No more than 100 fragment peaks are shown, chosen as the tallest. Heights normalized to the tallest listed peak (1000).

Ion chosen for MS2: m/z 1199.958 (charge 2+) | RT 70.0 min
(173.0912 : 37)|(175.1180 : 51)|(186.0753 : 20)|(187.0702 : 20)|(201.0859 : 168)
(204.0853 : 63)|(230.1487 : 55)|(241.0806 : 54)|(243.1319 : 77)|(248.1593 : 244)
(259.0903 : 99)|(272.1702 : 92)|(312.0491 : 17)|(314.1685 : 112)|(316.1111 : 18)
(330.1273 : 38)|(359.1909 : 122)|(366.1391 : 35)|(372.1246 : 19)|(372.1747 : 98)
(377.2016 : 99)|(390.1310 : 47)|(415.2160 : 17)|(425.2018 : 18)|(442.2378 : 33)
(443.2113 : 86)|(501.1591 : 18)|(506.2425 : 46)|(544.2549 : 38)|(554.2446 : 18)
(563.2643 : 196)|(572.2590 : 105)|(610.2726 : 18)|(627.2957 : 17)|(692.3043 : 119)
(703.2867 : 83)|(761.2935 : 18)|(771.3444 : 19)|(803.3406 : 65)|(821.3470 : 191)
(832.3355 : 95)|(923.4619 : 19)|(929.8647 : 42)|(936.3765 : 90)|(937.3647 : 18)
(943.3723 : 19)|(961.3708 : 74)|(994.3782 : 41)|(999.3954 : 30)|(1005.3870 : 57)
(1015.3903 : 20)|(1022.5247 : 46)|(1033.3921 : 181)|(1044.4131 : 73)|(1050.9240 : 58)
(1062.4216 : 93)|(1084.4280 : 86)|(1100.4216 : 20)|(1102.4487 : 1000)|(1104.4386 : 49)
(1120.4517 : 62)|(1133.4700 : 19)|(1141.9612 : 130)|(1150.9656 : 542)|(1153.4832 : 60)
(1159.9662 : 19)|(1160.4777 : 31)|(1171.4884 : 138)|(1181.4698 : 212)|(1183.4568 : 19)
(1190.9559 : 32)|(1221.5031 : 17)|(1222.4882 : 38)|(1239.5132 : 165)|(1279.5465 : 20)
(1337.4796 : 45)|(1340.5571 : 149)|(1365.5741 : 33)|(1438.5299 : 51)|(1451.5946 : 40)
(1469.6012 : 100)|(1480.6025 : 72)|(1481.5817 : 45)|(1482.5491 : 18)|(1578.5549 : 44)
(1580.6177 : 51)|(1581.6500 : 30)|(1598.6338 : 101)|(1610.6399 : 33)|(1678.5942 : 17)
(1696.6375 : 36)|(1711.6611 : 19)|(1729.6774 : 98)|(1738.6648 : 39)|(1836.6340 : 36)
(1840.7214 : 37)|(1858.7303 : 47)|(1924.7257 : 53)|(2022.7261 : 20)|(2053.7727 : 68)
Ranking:
* AELEEMEETHPS[+79.9663]DEEGEETK, probability 99%
Monoisotopic mass: 2397.9043 Da | Matched intensity: 75% | Bonds covered: 15 of 19 | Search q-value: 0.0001 | Residues the ladder does not order: A1-E2, H10-S12, T19-K20
Annotation: 248.1593 = y2 | 377.2016 = y3 | 506.2425 = y4 | 563.2643 = y5 | 692.3043 = y6 | 821.3470 = y7 | 936.3765 = y8 | 1337.4796 = y11 | 1438.5299 = y12 | 201.0859 = b2 | 314.1685 = b3 | 443.2113 = b4 | 572.2590 = b5 | 703.2867 = b6 | 832.3355 = b7 | 961.3708 = b8 | 1062.4216 = b9 | 1578.5549 = b13 | 1836.6340 = b15 | 2022.7261 = b17 | 230.1487 = y2-18 | 359.1909 = y3-18 | 803.3406 = y7-18 | 1005.3870 = y9-98 | 1102.4487 = y10-98 | 1239.5132 = y11-98 | 1340.5571 = y12-98 | 1469.6012 = y13-98 | 1598.6338 = y14-98 | 1678.5942 = y14-18 | 1729.6774 = y15-98 | 1858.7303 = y16-98 | 929.8647 = y16-98^2+ | 994.3782 = y17-98^2+ | 1050.9240 = y18-98^2+ | 425.2018 = b4-18 | 554.2446 = b5-18 | 943.3723 = b8-18 | 1044.4131 = b9-18 | 1181.4698 = b10-18 | 1738.6648 = b15-98 | 1924.7257 = b17-98 | 2053.7727 = b18-98 | 173.0912 = a2 | 415.2160 = a4 | 544.2549 = a5 | 1150.9656 = p-98^2+ | 1190.9559 = p-18^2+ | 187.0702 = int EG | 241.0806 = int EE-18 | 243.1319 = int EL | 259.0903 = int EE | 316.1111 = int EEG | 372.1747 = int ELE | 390.1310 = int EEM

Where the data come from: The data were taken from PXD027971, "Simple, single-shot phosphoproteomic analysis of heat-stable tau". The study's record names Macaca mulatta and Rattus norvegicus. Cleavage enzyme: trypsin. The peptides were measured on Q Exactive.